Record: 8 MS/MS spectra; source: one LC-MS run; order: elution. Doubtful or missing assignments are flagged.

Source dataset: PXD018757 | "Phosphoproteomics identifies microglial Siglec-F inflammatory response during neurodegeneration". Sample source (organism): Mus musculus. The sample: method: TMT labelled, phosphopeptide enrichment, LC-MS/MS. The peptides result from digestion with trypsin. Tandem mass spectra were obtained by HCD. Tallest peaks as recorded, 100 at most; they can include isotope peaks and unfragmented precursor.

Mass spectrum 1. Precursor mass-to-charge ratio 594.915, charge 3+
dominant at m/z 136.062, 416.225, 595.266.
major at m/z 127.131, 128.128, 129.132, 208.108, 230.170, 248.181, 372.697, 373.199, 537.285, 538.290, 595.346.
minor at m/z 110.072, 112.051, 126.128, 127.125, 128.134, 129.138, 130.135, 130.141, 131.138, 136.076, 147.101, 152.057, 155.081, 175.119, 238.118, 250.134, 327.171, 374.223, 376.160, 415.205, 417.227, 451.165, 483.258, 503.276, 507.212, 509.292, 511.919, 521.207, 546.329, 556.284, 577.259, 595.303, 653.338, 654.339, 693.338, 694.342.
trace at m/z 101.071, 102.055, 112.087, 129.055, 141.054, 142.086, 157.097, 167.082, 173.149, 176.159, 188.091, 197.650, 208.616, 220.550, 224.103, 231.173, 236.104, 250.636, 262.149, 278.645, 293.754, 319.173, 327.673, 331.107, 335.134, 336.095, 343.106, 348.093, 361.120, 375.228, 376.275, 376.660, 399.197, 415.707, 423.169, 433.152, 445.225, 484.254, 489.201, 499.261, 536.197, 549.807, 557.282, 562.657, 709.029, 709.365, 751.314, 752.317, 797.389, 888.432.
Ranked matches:
1. (+229.16)-SGYSS(+79.97)PGSPGT(+79.97)PGSR 75%
2. (+229.16)-SGYSSPGS(+79.97)PGT(+79.97)PGSR 10%
3. (+229.16)-SGYS(+79.97)SPGSPGT(+79.97)PGSR 10%
Identified fragments for the leading candidate:
112.09  immonium R-NH3
126.13  reporter
127.13  reporter
127.13  reporter
128.13  reporter
128.13  reporter
129.13  reporter
129.14  reporter
130.14  reporter
130.14  reporter
131.14  reporter
136.08  immonium Y
175.12  y1+
208.62  y4++
230.17  tag ion
231.17  tag ion 13C
250.13  y5-H3PO4++
250.64  y5-H3PO4++ 13C
262.15  y2+
278.65  y6-H3PO4++
319.17  y3+
327.17  y7-H3PO4++
327.67  y7-H3PO4++ 13C
336.10  int PGT(+79.97)
374.22  b2+
375.23  b2+ 13C
376.16  y7++
376.66  y7++ 13C
399.20  y4-NH3+
416.23  y4+
417.23  y4+ 13C
499.26  y5-H3PO4+
509.29  a3+
537.29  b3+
538.29  b3+ 13C
556.28  y6-H3PO4+
557.28  y6-H3PO4+ 13C
653.34  y7-H3PO4+
654.34  y7-H3PO4+ 13C
693.34  b5-H3PO4+
751.31  y7+
797.39  y9-H3PO4+

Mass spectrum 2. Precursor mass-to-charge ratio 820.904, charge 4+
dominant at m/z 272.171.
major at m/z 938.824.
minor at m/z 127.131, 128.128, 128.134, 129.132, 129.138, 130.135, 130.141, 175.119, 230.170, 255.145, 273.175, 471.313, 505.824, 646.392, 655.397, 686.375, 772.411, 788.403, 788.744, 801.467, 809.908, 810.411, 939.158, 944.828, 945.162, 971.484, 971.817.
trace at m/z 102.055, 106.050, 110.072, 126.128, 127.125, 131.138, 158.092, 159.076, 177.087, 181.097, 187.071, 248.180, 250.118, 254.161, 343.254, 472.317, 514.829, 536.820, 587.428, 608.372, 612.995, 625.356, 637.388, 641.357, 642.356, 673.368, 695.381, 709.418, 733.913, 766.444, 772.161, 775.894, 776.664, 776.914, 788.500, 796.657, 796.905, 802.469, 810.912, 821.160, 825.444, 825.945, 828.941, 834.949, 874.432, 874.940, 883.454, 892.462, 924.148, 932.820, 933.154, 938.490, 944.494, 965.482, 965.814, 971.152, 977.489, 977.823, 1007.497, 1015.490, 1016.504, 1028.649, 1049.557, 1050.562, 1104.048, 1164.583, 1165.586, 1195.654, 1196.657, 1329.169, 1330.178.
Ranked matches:
1. (+229.16)-LQHTGPADDGATRS(+79.97)PS(+79.97)IDSIQK(+229.16)DPR 75%
2. (+229.16)-LQHTGPADDGATRS(+79.97)PSIDS(+79.97)IQK(+229.16)DPR 15%
3. (+229.16)-LQHTGPADDGAT(+79.97)RSPS(+79.97)IDSIQK(+229.16)DPR 5%
Identified fragments for the leading candidate:
110.07  immonium H
126.13  reporter
127.13  reporter
127.13  reporter
128.13  reporter
128.13  reporter
129.13  reporter
129.14  reporter
130.14  reporter
130.14  reporter
131.14  reporter
158.09  y1-NH3+
175.12  y1+
230.17  tag ion
254.16  y2-H2O+
255.15  y2-NH3+
272.17  y2+
273.18  y2+ 13C
343.25  b1+
471.31  b2+
472.32  b2+ 13C
536.82  y7++
608.37  b3+
709.42  b4+
733.91  y11-H3PO4++
766.44  b5+
809.91  b14-H3PO4++
810.41  b14-H3PO4++ 13C
810.91  b14-H3PO4++ 13C2
1049.56  b8+
1050.56  b8+ 13C
1164.58  b9+
1165.59  b9+ 13C

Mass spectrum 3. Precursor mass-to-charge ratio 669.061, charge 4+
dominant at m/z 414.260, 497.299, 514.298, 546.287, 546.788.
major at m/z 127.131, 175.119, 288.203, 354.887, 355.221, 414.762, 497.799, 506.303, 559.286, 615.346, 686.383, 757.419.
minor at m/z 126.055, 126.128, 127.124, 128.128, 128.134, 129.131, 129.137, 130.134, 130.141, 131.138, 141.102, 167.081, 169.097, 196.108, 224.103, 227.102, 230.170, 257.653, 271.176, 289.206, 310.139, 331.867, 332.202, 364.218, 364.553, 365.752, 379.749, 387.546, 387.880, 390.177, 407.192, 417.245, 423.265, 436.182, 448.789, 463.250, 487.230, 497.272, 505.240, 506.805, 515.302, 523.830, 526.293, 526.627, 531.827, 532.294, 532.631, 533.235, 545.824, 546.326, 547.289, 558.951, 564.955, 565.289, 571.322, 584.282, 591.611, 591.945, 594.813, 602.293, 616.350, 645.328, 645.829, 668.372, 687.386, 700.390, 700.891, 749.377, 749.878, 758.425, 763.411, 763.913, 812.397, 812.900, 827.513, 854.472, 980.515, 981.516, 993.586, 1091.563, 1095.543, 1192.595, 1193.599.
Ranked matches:
1. (+229.16)-YY(+79.97)LRVSTVTTHSS(+79.97)DSEVPSR 10%
2. (+229.16)-YY(+79.97)LRVSTVTTHS(+79.97)SDSEVPSR 10%
3. (+229.16)-YY(+79.97)LRVSTVTT(+79.97)HSSDSEVPSR 5%
4. (+229.16)-YY(+79.97)LRVSTVT(+79.97)THSSDSEVPSR 5%
Identified fragments for the leading candidate:
126.13  reporter
127.12  reporter
127.13  reporter
128.13  reporter
128.13  reporter
129.13  reporter
129.14  reporter
130.13  reporter
130.14  reporter
131.14  reporter
175.12  y1+
230.17  tag ion
1192.60  b7+
1193.60  b7+ 13C

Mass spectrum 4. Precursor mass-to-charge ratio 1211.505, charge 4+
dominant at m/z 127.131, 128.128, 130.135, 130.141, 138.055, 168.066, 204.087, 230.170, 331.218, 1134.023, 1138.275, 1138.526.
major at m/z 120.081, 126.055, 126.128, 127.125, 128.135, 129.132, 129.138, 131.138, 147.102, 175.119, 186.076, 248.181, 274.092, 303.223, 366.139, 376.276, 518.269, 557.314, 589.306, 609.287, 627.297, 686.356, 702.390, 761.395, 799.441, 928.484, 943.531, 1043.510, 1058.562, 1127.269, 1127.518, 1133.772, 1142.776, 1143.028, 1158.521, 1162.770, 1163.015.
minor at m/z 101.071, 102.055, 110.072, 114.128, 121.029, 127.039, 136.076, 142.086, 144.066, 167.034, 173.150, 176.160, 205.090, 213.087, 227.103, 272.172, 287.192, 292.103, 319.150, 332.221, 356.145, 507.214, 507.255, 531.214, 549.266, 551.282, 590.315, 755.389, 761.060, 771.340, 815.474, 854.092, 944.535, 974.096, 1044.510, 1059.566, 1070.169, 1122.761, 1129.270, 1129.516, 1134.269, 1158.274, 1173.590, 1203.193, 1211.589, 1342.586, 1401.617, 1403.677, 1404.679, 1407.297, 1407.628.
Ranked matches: not identified

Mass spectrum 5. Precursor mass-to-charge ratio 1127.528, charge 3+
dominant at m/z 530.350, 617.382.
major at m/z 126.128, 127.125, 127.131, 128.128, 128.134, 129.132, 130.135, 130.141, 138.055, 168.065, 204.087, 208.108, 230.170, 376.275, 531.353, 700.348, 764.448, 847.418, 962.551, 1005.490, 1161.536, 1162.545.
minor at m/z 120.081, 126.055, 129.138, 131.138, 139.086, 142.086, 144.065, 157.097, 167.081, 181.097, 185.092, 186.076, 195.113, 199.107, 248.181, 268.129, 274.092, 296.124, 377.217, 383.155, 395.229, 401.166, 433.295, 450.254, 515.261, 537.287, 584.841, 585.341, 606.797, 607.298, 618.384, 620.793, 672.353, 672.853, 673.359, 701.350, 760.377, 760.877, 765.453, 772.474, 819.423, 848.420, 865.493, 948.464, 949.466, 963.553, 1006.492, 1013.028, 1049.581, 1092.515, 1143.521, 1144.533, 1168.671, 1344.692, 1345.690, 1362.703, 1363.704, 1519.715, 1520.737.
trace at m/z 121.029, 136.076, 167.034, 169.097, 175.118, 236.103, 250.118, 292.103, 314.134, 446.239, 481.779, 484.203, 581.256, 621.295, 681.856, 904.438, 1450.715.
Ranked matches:
1. (+229.16)-GYSYFTGSS(+79.97)PPLS(+79.97)PSTPSESPTFSPGK(+229.16) 55%
2. (+229.16)-GYSYFTGSS(+79.97)PPLSPST(+79.97)PSESPTFSPGK(+229.16) 20%
3. (+229.16)-GYSYFTGSS(+79.97)PPLSPS(+79.97)TPSESPTFSPGK(+229.16) 10%
Identified fragments for the leading candidate:
120.08  immonium F
126.13  reporter
127.13  reporter
127.13  reporter
128.13  reporter
128.13  reporter
129.13  reporter
129.14  reporter
130.14  reporter
130.14  reporter
131.14  reporter
136.08  immonium Y
157.10  int PS-CO
167.08  int PS-H2O
181.10  int TP-H2O
185.09  int PS
195.11  int PP
199.11  int TP
230.17  tag ion
296.12  int PSE-H2O
314.13  int PSE
376.28  y1+
401.17  int PSES
433.30  y2+
450.25  b2+
481.78  y7++
530.35  y3+
531.35  y3+ 13C
537.29  b3+
617.38  y4+
618.38  y4+ 13C
672.35  a4+
672.85  y11-H2O++
673.36  y11-H2O++ 13C
681.86  y11++
700.35  b4+
701.35  b4+ 13C
764.45  y5+
765.45  y5+ 13C
819.42  a5+
847.42  b5+
848.42  b5+ 13C
865.49  y6+
948.46  b6+
949.47  b6+ 13C
962.55  y7+
963.55  y7+ 13C
1005.49  b7+
1006.49  b7+ 13C
1049.58  y8+
1092.52  b8+
1161.54  b9-H3PO4+
1162.55  b9-H3PO4+ 13C
1344.69  y11-H2O+
1345.69  y11-NH3+
1362.70  y11+
1363.70  y11+ 13C

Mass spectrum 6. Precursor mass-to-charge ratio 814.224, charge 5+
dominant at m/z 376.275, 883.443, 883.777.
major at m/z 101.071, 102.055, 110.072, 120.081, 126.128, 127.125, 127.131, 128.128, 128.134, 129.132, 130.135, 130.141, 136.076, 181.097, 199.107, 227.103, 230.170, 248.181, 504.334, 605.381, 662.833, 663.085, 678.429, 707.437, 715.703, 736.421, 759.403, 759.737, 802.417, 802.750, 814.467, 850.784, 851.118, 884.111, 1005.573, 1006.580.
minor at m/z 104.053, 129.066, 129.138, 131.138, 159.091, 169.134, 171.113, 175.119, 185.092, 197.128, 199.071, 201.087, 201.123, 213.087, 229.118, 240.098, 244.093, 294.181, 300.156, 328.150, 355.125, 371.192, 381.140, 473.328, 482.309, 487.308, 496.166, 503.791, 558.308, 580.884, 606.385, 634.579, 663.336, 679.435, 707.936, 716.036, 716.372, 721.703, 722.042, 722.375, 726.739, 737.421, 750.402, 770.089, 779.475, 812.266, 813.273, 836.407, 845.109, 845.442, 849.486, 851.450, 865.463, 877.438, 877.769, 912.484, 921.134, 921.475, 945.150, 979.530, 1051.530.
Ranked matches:
1. (+229.16)-K(+229.16)K(+229.16)SEPSS(+79.97)PDHGSSAIEQDLAALDAEMTQK(+229.16) 80%
2. (+229.16)-K(+229.16)K(+229.16)SEPS(+79.97)SPDHGSSAIEQDLAALDAEMTQK(+229.16) 15%
Identified fragments for the leading candidate:
101.07  immonium Q
102.06  immonium E
104.05  immonium M
110.07  immonium H
126.13  reporter
127.13  reporter
127.13  reporter
128.13  reporter
128.13  reporter
129.13  reporter
129.14  reporter
130.14  reporter
130.14  reporter
131.14  reporter
230.17  tag ion
300.16  int DLA
371.19  int IEQ
376.28  y1+
487.31  y2-NH3+
504.33  y2+
580.88  b4++
605.38  y3+
606.39  y3+ 13C
707.44  b7-H3PO4++
707.94  b7-H3PO4++ 13C
721.70  b14+++
722.04  b14+++ 13C
722.38  b14+++ 13C2
736.42  y4+
737.42  y4+ 13C
759.40  b15+++
759.74  b15+++ 13C
802.42  b16+++
802.75  b16+++ 13C
845.11  b17+++
845.44  b17+++ 13C
865.46  y5+
883.44  b18+++
883.78  b18+++ 13C
884.11  b18+++ 13C2
921.13  b19+++
921.48  b19+++ 13C
1051.53  y7+

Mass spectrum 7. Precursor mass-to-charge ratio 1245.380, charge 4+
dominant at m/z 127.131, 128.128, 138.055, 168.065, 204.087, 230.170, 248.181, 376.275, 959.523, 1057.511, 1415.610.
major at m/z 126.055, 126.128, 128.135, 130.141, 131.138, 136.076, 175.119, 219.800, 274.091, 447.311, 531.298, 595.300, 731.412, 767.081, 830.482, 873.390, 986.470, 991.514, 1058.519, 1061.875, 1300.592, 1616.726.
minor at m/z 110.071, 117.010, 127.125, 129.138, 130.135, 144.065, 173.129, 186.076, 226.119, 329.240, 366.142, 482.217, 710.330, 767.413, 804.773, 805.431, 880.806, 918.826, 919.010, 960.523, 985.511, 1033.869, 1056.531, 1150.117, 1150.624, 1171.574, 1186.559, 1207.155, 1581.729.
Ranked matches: no peptide assigned

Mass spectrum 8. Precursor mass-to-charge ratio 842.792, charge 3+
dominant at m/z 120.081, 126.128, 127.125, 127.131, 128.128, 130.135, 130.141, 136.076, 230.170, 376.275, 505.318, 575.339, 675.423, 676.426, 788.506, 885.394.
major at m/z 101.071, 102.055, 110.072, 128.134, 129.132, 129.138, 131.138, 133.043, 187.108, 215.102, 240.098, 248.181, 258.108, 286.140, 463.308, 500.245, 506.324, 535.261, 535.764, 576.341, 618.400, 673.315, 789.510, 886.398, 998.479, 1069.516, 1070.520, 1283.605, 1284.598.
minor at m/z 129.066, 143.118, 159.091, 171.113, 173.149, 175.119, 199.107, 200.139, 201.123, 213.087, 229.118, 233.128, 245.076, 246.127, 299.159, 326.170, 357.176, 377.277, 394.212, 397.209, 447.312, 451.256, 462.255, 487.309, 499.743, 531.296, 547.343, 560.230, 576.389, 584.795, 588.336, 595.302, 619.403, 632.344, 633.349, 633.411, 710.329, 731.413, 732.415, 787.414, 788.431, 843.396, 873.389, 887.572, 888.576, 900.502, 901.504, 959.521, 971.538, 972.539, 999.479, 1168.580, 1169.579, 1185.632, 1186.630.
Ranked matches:
1. (+229.16)-YS(+79.97)IPDLAVDVEQVIGLEK(+229.16) 99%
Identified fragments:
101.07  immonium Q
102.06  immonium E
126.13  reporter
127.13  reporter
127.13  reporter
128.13  reporter
128.13  reporter
129.13  reporter
129.14  reporter
130.14  reporter
130.14  reporter
131.14  reporter
136.08  immonium Y
143.12  int AV-CO
171.11  int AV
187.11  int VD-CO
201.12  int DL-CO
213.09  int PD
215.10  int VD
229.12  int DL
230.17  tag ion
240.10  int EQ-H2O
258.11  int EQ
286.14  int AVD
326.17  int IPD
357.18  int VEQ
376.28  y1+
377.28  y1+ 13C
397.21  int PDLA
462.26  b2-H3PO4+
487.31  y2-H2O+
505.32  y2+
506.32  y2+ 13C
560.23  b2+
575.34  b3-H3PO4+
576.34  b3-H3PO4+ 13C
618.40  y3+
619.40  y3+ 13C
673.32  b3+
675.42  y4+
676.43  y4+ 13C
787.41  b5-H3PO4+
788.51  y5+
789.51  y5+ 13C
885.39  b5+
886.40  b5+ 13C
887.57  y6+
888.58  y6+ 13C
900.50  b6-H3PO4+
901.50  b6-H3PO4+ 13C
971.54  b7-H3PO4+
972.54  b7-H3PO4+ 13C
998.48  b6+
999.48  b6+ 13C
1069.52  b7+
1070.52  b7+ 13C
1168.58  b8+
1169.58  b8+ 13C
1185.63  b9-H3PO4+
1283.61  b9+
1284.60  b9+ 13C